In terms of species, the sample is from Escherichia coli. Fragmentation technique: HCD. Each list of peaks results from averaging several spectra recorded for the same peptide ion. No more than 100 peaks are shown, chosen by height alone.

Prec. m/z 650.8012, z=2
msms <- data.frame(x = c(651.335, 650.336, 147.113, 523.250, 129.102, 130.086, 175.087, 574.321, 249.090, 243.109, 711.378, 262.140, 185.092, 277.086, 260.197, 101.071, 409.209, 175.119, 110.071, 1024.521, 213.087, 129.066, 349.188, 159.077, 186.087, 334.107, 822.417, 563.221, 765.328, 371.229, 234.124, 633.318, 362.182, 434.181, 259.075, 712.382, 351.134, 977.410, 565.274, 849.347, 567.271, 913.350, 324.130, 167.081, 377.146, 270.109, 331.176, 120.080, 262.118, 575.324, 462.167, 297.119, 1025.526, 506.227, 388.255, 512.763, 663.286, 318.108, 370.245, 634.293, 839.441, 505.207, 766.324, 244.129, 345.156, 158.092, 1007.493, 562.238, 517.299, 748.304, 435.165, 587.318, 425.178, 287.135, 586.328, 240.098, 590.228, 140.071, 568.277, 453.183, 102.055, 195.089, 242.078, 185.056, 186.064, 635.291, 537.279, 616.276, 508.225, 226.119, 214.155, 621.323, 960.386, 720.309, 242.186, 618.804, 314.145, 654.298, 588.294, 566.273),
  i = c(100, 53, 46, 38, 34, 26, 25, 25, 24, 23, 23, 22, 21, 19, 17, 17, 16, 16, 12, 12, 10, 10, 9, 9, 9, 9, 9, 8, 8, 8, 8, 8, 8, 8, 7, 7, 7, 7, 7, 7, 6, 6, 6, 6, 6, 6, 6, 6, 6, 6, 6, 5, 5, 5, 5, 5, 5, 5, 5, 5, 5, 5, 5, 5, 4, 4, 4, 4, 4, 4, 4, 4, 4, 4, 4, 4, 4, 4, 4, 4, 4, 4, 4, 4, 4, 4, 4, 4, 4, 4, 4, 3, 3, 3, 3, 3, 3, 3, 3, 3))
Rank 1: M(+15.99)EGQQHGEQLK
Confidence in the match: 99%
Next best: n/a
Monoisotopic mass: 1299.5877 Da
Intensity explained: 41%
Backbone bonds with an ion: 9 of 10
Organism: Escherichia coli
Order not shown by the fragments: M1-E2
Labelled peaks: 101.07 imm(Q), 102.06 imm(E), 110.07 imm(H), 129.10 y1-18, 130.09 y1-17, 147.11 y1, 213.09 b2-64, 242.19 y2-18, 249.09 a2, 259.08 b2-18, 260.20 y2, 270.11 b3-64, 277.09 b2, 314.15 internal-GQQ, 324.13 internal-HGE, 334.11 b3, 370.25 y3-18, 371.23 y3-17, 388.26 y3, 462.17 b4, 512.76 y9^2, 517.30 y4, 562.24 a5, 574.32 y5, 575.32 y5 isotope, 590.23 b5, 618.80 p-64^2, 663.29 b6-64, 711.38 y6, 712.38 y6 isotope, 720.31 b7-64, 822.42 y7-17, 839.44 y7, 849.35 b8-64, 913.35 b8, 977.41 b9-64, 1007.49 y9-17, 1024.52 y9, 1025.53 y9 isotope